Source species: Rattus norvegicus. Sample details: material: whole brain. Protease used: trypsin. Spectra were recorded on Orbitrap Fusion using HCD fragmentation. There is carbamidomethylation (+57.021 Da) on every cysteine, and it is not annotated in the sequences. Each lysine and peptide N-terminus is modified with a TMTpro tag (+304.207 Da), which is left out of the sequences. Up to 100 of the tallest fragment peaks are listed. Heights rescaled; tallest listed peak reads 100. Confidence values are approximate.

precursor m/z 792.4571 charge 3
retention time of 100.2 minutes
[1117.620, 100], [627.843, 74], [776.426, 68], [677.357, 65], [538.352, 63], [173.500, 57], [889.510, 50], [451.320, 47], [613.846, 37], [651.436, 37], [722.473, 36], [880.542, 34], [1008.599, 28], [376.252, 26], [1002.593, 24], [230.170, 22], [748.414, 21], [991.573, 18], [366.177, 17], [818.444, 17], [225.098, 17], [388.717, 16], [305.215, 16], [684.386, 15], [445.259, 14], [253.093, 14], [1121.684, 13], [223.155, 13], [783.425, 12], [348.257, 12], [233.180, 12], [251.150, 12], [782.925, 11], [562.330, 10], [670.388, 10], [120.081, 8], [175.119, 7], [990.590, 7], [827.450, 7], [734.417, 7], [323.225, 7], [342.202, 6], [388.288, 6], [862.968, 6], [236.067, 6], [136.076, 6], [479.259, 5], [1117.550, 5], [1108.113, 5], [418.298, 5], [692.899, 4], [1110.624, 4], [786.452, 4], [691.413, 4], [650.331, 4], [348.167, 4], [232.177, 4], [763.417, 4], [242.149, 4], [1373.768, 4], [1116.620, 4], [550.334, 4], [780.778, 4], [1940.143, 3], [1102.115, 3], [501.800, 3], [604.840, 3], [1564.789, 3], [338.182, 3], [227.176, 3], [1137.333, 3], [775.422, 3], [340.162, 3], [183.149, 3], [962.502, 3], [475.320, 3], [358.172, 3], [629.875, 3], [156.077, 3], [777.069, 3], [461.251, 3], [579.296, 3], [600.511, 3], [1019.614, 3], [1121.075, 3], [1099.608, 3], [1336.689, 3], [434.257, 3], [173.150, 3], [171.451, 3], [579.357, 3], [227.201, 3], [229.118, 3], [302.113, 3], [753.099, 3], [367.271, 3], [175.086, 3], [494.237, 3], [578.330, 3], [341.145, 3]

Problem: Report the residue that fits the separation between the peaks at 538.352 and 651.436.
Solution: The interval measures 113.084 and matches leucine or isoleucine (L/I), residue mass 113.084.

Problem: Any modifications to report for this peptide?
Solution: Modifications to report: none.

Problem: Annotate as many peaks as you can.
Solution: 1117.620 (b7) | 627.843 (b8++) | 776.426 (b4) | 677.357 (b3) | 538.352 (y2) | 889.510 (b5) | 451.320 (y1) | 651.436 (y3) | 722.473 (y4) | 880.542 (y6) | 1008.599 (y7) | 376.252 (b1) | 1002.593 (b6) | 748.414 (b10++) | 991.573 (y7-NH3) | 366.177 (int LDH) | 818.444 (b12-H2O++) | 225.098 (int DH-CO) | 305.215 (whole tag) | 684.386 (b9++) | 253.093 (int DH) | 1121.684 (y8) | 223.155 (int HI-CO) | 783.425 (b11-NH3++) | 348.257 (a1) | 251.150 (int HI) | 782.925 (b11-H2O++) | 562.330 (b2) | 990.590 (y7-H2O) | 827.450 (b12++) | 342.202 (int LLD) | 862.968 (b13++) | 479.259 (int LLDH) | 786.452 (precursor-H2O+++) | 242.149 (int IQ) | 1373.768 (y10) | 227.176 (int LL) | 358.172 (int QSAA) | 629.875 (y9++) | 1099.608 (b7-H2O) | 229.118 (int LD) | 302.113 (int WD) | 494.237 (int DHIQ)

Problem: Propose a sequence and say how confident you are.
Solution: AWDVLLDHIQSAALSK
Confidence: almost certain, 99%

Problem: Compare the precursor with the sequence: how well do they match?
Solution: Since the calculated m/z is 792.4575, the error works out to -0.5 ppm.

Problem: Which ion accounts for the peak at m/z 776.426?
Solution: The ion b4 gives the peak at m/z 776.426; it corresponds to the first 4 residues (AWDV), charge 1+.

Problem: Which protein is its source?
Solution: Protein MON2 homolog (Mon2, D3ZCG3), residues 1140 to 1155 (shared; other genes: 1).

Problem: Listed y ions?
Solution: y1, y2, y3, y4, y6, y7, y8, y9 and y10.